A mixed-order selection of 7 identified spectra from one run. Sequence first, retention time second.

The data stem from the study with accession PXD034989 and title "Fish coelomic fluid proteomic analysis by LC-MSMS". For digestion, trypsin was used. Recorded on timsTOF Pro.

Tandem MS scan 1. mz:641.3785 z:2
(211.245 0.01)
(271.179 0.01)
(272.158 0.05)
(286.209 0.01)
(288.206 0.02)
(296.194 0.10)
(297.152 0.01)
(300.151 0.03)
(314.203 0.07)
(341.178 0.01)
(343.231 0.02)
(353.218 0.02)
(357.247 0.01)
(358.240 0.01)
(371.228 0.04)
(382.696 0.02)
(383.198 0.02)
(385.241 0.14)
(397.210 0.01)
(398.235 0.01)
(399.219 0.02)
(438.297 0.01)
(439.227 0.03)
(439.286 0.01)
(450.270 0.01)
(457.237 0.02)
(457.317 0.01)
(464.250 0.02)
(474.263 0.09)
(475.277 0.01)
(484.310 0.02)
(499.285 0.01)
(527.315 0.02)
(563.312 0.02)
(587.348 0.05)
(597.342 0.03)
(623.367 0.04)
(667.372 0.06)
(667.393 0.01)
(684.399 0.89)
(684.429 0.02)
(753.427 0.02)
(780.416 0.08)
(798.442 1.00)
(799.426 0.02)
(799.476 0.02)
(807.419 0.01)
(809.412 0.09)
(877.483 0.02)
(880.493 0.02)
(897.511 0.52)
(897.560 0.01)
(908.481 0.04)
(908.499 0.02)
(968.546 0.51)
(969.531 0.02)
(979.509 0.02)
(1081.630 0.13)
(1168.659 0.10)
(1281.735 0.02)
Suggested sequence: LSLAVNPLGELR (firm, 99%)
Labelled peaks: 272.158: internal SLA | 286.209: a_3 | 296.194: b_3-H2O | 300.151: internal LGE | 314.203: b_3 | 357.247: a_4 | 371.228: internal SLAV | 385.241: b_4 | 398.235: internal LAVN | 457.237: y_4-NH3 | 474.263: y_4 | 484.310: b_5 | 587.348: y_5 | 667.372: y_6-NH3 | 684.399: y_6 | 798.442: y_7 | 897.511: y_8 | 968.546: y_9 | 1081.630: y_10 | 1168.659: y_11
RT: 76.6 min

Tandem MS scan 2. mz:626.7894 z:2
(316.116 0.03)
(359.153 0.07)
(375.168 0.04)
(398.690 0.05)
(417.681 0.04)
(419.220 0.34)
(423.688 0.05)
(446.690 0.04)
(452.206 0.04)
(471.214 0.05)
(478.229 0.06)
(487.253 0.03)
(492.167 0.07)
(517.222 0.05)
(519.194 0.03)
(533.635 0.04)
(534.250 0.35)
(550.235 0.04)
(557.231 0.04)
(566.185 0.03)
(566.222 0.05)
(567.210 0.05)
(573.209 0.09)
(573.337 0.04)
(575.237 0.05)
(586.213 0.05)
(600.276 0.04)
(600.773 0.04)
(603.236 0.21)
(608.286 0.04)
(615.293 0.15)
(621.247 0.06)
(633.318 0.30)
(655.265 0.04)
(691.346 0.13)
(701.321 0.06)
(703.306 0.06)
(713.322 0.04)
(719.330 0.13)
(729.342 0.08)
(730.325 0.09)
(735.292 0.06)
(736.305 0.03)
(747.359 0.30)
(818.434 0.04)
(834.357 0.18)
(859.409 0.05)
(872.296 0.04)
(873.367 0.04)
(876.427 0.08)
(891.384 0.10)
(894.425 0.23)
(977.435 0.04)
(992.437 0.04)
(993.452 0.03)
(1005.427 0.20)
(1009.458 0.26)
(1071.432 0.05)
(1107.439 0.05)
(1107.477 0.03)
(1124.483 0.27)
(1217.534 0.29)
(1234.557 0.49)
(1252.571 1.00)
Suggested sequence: KDDFNVDGNTK (firm, 99%)
Labelled peaks: 359.153: b_3 | 417.681: b_7 2+ | 419.220: y_4 | 492.167: internal DDFN | 517.222: y_5-NH3 | 534.250: y_5 | 603.236: b_5-NH3 | 633.318: y_6 | 701.321: b_6-H2O | 719.330: b_6 | 729.342: y_7-H2O | 730.325: y_7-NH3 | 747.359: y_7 | 834.357: b_7 | 873.367: b_8-H2O | 876.427: y_8-H2O | 891.384: b_8 | 894.425: y_8 | 992.437: y_9-NH3 | 1005.427: b_9 | 1009.458: y_9 | 1107.439: y_10-NH3 | 1124.483: y_10 | 1252.571: prec
RT: 10.2 min

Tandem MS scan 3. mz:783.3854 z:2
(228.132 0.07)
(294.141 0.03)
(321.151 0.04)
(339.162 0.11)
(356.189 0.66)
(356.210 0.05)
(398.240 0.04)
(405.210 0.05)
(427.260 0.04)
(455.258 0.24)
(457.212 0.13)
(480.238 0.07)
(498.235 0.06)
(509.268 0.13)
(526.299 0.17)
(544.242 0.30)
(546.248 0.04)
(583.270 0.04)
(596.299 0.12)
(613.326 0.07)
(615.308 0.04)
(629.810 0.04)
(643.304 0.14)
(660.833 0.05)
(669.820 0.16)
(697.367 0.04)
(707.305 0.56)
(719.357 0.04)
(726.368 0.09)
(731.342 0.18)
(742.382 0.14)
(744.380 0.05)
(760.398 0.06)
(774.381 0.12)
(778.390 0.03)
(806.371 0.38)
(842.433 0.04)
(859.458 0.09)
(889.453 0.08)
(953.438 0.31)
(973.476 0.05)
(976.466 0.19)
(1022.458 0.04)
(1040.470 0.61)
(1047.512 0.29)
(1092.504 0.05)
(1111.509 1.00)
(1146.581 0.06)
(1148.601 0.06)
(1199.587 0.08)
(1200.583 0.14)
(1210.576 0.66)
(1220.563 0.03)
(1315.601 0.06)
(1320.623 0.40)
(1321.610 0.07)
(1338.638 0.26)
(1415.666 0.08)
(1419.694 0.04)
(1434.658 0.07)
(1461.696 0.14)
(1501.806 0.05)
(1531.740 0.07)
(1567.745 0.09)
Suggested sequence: NLQVASFVYSYM[+15.9949]K (firm, 99%)
Labelled peaks: 228.132: b_2 | 339.162: b_3-NH3 | 356.189: b_3 | 405.210: internal VASF | 455.258: b_4 | 457.212: y_3 | 509.268: b_5-NH3 | 526.299: b_5 | 544.242: y_4 | 596.299: b_6-NH3 | 613.326: b_6 | 643.304: y_5-CH4SO | 669.820: y_11 2+ | 707.305: y_5 | 726.368: y_12 2+ | 742.382: b_7-H2O | 760.398: b_7 | 774.381: prec-H2O 2+ | 806.371: y_6 | 842.433: b_8-NH3 | 859.458: b_8 | 953.438: y_7 | 976.466: y_8-CH4SO | 1022.458: y_8-H2O | 1040.470: y_8 | 1047.512: y_9-CH4SO | 1111.509: y_9 | 1146.581: y_10-CH4SO | 1210.576: y_10 | 1320.623: y_11-H2O | 1321.610: y_11-NH3 | 1338.638: y_11
RT: 68.2 min

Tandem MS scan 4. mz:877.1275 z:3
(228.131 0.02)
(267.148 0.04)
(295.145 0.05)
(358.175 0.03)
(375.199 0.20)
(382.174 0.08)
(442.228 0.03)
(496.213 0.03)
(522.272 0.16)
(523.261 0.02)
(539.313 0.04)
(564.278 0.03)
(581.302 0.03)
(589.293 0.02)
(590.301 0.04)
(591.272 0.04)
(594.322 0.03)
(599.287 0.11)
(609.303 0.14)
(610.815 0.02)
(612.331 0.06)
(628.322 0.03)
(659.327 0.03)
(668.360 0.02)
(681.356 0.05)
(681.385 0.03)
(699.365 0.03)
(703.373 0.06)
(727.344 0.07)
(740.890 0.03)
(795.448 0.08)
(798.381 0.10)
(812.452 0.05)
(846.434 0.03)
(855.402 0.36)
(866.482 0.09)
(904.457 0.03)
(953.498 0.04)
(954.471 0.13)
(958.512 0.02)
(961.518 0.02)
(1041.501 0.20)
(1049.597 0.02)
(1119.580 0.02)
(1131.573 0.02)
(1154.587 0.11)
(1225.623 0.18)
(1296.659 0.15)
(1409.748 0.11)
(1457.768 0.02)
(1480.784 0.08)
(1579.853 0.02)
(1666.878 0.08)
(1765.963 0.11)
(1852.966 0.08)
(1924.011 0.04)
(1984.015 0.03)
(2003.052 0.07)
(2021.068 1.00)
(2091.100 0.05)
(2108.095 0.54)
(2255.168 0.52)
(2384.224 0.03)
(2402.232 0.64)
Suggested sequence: NIFFSPASVSVALAALSVGAQGETHR (firm, 99%)
Labelled peaks: 228.131: b_2 | 267.148: internal FF-CO | 295.145: internal FF | 358.175: b_3-NH3 | 375.199: b_3 | 382.174: internal FFS | 442.228: internal PASVS | 522.272: b_4 | 581.302: a_5 | 599.287: y_5 | 609.303: b_5 | 727.344: y_6 | 740.890: y_15 2+ | 798.381: y_7 | 855.402: y_8 | 953.498: y_20-H2O 2+ | 954.471: y_9 | 1041.501: y_10 | 1119.580: y_23-NH3 2+ | 1131.573: b_11-H2O | 1154.587: y_11 | 1225.623: y_12 | 1296.659: y_13 | 1409.748: y_14 | 1457.768: b_15-H2O | 1480.784: y_15 | 1579.853: y_16 | 1666.878: y_17 | 1765.963: y_18 | 1852.966: y_19 | 1924.011: y_20 | 2003.052: y_21-H2O | 2021.068: y_21 | 2108.095: y_22 | 2255.168: y_23 | 2384.224: y_24-H2O | 2402.232: y_24
RT: 96.6 min

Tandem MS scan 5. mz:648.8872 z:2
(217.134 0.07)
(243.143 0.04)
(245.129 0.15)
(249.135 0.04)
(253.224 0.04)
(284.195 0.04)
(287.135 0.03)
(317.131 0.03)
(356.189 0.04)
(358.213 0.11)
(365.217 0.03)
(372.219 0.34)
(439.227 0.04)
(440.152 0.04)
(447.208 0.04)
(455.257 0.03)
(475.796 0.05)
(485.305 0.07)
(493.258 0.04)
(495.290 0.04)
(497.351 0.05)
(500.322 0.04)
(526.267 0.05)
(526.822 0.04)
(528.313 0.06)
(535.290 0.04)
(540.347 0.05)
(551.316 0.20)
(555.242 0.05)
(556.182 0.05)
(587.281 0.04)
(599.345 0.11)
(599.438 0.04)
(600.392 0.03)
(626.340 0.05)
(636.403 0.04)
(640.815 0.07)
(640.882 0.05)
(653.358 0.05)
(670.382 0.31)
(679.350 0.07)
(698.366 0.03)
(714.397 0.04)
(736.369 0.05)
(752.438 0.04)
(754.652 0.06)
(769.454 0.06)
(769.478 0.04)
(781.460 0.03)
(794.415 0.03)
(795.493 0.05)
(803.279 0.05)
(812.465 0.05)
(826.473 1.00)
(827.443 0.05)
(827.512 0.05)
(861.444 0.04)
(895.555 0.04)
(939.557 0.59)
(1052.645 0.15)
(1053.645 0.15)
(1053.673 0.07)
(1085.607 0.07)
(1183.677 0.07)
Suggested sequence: IMLLGVANLPQK (firm, 99%)
Labelled peaks: 217.134: a_2 | 245.129: b_2 | 284.195: internal LLG | 358.213: b_3 | 372.219: y_3 | 485.305: y_4 | 500.322: a_5 | 526.822: y_10 2+ | 528.313: b_5 | 599.345: y_5 | 653.358: y_6-NH3 | 670.382: y_6 | 769.454: y_7 | 812.465: b_8 | 826.473: y_8 | 939.557: y_9 | 1052.645: y_10 | 1053.645: y_10 13C | 1183.677: y_11
RT: 71.7 min

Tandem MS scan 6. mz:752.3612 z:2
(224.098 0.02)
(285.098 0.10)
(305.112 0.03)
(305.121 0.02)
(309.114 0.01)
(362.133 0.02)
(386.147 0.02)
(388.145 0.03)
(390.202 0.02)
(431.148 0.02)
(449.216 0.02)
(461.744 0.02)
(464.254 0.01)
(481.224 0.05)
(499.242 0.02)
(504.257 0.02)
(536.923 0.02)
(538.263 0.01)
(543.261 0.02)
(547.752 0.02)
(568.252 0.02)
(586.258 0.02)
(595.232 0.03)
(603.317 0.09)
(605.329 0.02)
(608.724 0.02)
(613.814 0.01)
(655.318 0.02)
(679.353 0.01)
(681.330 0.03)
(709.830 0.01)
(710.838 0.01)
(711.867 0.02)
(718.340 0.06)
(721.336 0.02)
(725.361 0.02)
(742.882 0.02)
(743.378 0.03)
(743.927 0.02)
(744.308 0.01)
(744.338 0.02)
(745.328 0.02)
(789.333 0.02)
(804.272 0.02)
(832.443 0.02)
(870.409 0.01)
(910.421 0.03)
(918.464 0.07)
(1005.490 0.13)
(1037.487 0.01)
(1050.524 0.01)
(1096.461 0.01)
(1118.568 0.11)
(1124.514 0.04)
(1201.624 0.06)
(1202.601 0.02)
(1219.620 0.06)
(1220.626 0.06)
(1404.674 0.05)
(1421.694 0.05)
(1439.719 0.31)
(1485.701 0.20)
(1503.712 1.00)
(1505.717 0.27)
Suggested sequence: M[+15.9949]HTLSSIDVNGGTR (firm, 99%)
Labelled peaks: 285.098: b_2 | 386.147: b_3 | 390.202: y_4 | 481.224: b_4-H2O | 499.242: b_4 | 504.257: y_5 | 568.252: b_5-H2O | 586.258: b_5 | 603.317: y_6 | 718.340: y_7 | 918.464: y_9 | 1005.490: y_10 | 1118.568: y_11 | 1201.624: y_12-H2O | 1202.601: y_12-NH3 | 1219.620: y_12 | 1220.626: y_12 13C | 1503.712: prec
RT: 23.6 min

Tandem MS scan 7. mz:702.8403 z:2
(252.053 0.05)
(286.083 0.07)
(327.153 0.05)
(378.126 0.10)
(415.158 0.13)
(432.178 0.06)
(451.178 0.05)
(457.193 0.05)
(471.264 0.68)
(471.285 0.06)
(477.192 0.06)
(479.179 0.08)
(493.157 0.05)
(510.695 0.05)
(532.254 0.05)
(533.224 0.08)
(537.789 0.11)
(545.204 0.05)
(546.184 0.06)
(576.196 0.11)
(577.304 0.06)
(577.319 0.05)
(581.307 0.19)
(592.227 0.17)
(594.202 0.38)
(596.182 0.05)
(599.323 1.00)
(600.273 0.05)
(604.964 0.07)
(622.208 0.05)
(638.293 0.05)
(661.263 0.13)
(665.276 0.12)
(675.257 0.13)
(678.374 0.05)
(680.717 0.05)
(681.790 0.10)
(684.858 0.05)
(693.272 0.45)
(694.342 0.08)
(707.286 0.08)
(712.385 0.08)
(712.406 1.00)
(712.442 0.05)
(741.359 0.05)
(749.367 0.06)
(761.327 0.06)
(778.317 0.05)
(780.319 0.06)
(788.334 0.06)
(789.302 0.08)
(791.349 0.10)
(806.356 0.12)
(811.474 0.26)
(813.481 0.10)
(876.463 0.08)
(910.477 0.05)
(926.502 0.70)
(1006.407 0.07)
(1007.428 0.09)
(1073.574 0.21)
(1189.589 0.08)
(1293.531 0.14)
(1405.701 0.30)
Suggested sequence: TDDFDVIQGPAAR (firm, 99%)
Labelled peaks: 378.126: internal DDF | 451.178: a_4 | 471.264: y_5 | 479.179: b_4 | 493.157: internal DDFD | 576.196: b_5-H2O | 594.202: b_5 | 599.323: y_6 | 665.276: a_6 | 675.257: b_6-H2O | 693.272: b_6 | 712.406: y_7 | 788.334: b_7-H2O | 806.356: b_7 | 811.474: y_8 | 926.502: y_9 | 1073.574: y_10
RT: 51.0 min